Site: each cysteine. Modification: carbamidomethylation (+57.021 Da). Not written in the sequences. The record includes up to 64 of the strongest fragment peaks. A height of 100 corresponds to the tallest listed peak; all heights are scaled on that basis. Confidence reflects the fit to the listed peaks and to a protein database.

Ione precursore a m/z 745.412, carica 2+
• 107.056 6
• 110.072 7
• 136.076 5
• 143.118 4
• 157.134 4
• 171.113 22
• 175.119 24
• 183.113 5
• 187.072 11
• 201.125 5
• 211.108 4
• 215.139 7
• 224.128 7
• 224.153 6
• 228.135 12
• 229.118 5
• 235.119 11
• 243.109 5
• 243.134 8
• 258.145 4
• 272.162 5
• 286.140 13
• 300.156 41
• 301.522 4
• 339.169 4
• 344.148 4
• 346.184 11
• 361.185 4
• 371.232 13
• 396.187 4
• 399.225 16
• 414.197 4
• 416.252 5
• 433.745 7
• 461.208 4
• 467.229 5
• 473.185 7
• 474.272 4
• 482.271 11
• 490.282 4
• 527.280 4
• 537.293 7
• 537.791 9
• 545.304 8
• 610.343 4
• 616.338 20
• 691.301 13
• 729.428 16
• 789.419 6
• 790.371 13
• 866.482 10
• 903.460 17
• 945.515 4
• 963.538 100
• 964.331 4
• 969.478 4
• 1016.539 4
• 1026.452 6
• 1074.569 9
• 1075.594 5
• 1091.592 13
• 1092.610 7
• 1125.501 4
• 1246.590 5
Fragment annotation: y(1) 175.12, y(3) 361.19, y(4) 474.27, y(5) 545.30, y(6) 616.34, y(7) 729.43, y(8) 866.48, y(8)^2+ 433.75, y(9) 963.54, y(9)^2+ 482.27, y(10) 1091.59, b(2) 171.11, b(3) 300.16, b(4) 399.23, b(5) 527.28, b(9) 945.52, b(10) 1016.54, y(10)-17 1074.57, y(10)-18^2+ 537.29, y(10)-17^2+ 537.79, a(2) 143.12, a(3) 272.16, a(4) 371.23, internal GE 187.07, internal EV-28 201.13, internal EV-18 211.11, internal VQ 228.14, internal EV 229.12, internal PH 235.12, internal GEV 286.14, internal GEVQ 414.20, immonium H 110.07
Peptide call: LGEVQPHLAALADR, 0.99
PTMs: none | Residues the ladder does not order: L1-G2, A12-D13
Looks chimeric with: IEDDILVTEDGNR/2 at m/z 744.87, with b(2) 243.13, y(3) 346.18, y(4) 461.21, b(4) 473.19, y(6) 691.30, y(7) 790.37, y(11) 1246.59

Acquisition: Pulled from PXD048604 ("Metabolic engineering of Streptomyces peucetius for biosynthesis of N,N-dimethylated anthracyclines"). Organism(s): Streptomyces peucetius subsp. caesius. Digestion protease: trypsin. Fragment spectra were generated by HCD and measured on Q Exactive HF.